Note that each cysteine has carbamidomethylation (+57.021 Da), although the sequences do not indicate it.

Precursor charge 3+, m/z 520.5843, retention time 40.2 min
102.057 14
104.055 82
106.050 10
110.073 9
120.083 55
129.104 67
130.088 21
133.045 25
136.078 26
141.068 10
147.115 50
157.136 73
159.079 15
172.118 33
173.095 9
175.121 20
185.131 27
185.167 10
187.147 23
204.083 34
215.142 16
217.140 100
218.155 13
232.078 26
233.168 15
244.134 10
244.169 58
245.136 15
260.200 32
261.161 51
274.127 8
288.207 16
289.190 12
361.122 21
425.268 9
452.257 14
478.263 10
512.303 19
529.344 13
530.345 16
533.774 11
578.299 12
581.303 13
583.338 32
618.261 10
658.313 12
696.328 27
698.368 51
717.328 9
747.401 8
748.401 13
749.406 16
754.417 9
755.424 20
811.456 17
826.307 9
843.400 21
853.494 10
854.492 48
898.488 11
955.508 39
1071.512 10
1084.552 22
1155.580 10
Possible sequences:
1. MLCAEGSIDASHLR, strong
Molecular formula: C63H106N20O22S2
Backbone bonds with an ion: 12 of 13
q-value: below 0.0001
Precursor neutral mass: 1558.731 Da
Order not fixed by the main ion series: M1-L2
Fragment annotation:
- a2, 217.140
- M immonium, 104.055
- y6, 698.368
- y9, 955.508
- y5, 583.338
- C(cam) immonium, 133.045
- y10, 1084.552
- int CAE, 361.122
- y1, 175.121
- y4, 512.303
- y7, 811.456
- y2, 288.207
- b2, 245.136
- E immonium, 102.057
- y12(2+), 658.313
- y11(2+), 578.299
- y10-18(2+), 533.774
- y8, 898.488
- y11, 1155.580
- y9(2+), 478.263
- H immonium, 110.073
- y3, 425.268

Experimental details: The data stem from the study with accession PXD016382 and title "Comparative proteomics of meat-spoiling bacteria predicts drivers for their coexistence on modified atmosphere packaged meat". Sample details: material: bacterial cells; medium: meat simulation medium; time: exponential growth phase. Proteins were cut into peptides with trypsin. Measured on Q Exactive HF-X (HCD).